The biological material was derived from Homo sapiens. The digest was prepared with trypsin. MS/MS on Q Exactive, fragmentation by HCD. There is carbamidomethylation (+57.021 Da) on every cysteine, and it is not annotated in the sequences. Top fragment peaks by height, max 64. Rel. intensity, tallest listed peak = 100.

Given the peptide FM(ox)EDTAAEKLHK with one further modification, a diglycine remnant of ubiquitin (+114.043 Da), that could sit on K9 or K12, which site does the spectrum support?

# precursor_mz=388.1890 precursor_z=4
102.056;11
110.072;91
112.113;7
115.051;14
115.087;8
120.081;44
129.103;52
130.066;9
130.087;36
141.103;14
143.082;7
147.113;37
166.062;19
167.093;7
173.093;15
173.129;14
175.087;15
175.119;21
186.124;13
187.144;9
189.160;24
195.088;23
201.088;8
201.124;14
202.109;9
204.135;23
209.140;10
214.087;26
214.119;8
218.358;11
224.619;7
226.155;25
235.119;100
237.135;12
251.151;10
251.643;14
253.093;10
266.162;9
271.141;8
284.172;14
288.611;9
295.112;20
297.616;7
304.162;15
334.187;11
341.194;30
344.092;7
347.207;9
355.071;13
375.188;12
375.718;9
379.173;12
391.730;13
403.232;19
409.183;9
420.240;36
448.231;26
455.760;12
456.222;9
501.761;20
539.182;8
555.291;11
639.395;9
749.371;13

It sits on K9: FM(ox)EDTAAEK(gg)LHK. The modification must be on K9, not on K12, to fit y1+ at 147.113 and y2+ at 284.172.

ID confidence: confident, 99%
Fragment matches:
imm E: 102.056
imm H: 110.072
imm F: 120.081
y1-H2O+: 129.103
y1-NH3+: 130.087
y1+: 147.113
y2-H2O+: 266.162
y2+: 284.172
b2+: 295.112
y5-H2O++: 375.718
y6++: 420.240
y7++: 455.760
b4+: 539.182
y4+: 639.395